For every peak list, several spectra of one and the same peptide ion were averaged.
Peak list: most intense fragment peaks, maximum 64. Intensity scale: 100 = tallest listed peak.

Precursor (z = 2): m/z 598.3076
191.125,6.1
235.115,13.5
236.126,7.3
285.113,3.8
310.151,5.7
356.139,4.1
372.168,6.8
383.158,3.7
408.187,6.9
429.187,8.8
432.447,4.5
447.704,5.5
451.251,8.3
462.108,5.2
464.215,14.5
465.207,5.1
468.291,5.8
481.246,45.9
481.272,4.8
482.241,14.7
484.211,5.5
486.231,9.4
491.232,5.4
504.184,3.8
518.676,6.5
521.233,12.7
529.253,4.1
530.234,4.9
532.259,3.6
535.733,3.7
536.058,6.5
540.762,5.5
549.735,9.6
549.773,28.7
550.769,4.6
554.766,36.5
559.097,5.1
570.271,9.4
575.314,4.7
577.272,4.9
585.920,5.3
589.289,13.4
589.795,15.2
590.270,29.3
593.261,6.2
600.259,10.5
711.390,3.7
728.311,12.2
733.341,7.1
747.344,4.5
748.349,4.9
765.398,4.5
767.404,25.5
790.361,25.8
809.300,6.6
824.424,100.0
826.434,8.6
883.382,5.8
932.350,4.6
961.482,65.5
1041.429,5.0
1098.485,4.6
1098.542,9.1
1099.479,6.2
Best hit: PHHGGGGGAPPVR
Confidence: 99%
Could also be: none in contention
Matched intensity: 50%
Peak identities: 468.29 -> y4+, 767.40 -> y9+, 824.42 -> y10+, 961.48 -> y11+, 481.25 -> y11++, 1098.54 -> y12+, 549.77 -> y12++, 235.12 -> b2+, 372.17 -> b3+, 429.19 -> b4+, 600.26 -> b7+, 728.31 -> b9+, 451.25 -> y4-NH3+, 589.29 -> precursor-H2O++, 589.80 -> precursor-NH3++

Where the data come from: Sample species: Zea mays. How were the ions fragmented? By CID.